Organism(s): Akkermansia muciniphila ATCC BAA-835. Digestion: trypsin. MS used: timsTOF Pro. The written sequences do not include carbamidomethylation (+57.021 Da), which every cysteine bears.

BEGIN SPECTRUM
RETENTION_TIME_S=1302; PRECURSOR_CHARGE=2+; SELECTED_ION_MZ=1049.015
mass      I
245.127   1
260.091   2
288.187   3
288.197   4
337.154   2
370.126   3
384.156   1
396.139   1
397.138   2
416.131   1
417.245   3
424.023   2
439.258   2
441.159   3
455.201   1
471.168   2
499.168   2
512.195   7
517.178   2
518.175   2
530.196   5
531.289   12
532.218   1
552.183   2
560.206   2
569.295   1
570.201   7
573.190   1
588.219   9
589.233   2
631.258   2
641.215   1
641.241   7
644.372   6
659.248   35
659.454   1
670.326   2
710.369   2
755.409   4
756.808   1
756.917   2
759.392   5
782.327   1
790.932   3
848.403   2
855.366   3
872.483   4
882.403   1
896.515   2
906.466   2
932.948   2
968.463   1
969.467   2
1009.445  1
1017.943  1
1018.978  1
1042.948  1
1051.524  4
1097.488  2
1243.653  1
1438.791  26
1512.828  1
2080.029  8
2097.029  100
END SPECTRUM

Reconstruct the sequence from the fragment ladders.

A neutral mass of 2096.015 Da follows from the precursor at m/z 1049.015 with charge 2+.

y series, read from the C-terminus, starting from water plus a proton (19.018):
y2 288.197: +269.179 = maybe L/I + R; order not shown
y3 417.245: +129.048 = E
y4 531.289: +114.044 = N
y5 644.372: +113.083 = L/I
y6 759.392: +115.020 = D
y7 872.483: +113.091 = L/I
y(n) 1438.791: +566.308 = a gap of unknown composition
From the end of the y ladder to the whole peptide (MH+): 658.23 = a gap of unknown composition

b-ion series, N-terminus onward, starting at 1.007 (a proton):
b(n) 517.178: +516.171 = a gap of unknown composition
b(n) 588.219: +71.041 = A
b(n) 659.248: +71.029 = A
b(n) 855.366: +196.118 = maybe P + V; order not shown
b(n) 968.463: +113.097 = L/I
b(n) 1097.488: +129.025 = E

Between the cleavages of b 1097.488 and y 872.483, by the precursor mass: 128.06 = Q

From these steps alone: [516.171]AA[196.118]LEQLDLNE[269.179]. L = Leu or Ile.

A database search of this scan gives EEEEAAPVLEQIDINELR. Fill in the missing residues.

EEEE weighs 516.170, for the gap of 516.171.
PV weighs 196.121, for the gap of 196.118.
LR weighs 269.185, for the gap of 269.179.
Calculated mass 2096.027 Da; observed 2096.015 Da.

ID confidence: 99%
Peak labels: prec 2097.029; b6 659.248; y12 1438.791; y4 531.289; b5 588.219; b5-H2O 570.201; b6-H2O 641.241; y5 644.372; y6 759.392; y2 288.197; y7 872.483; y13++ 755.409; y3 417.245; b8 855.366; b3-H2O 370.126; y14++ 790.932; b4-H2O 499.168; a6 631.258; b4 517.178; b10 1097.488; b9 968.463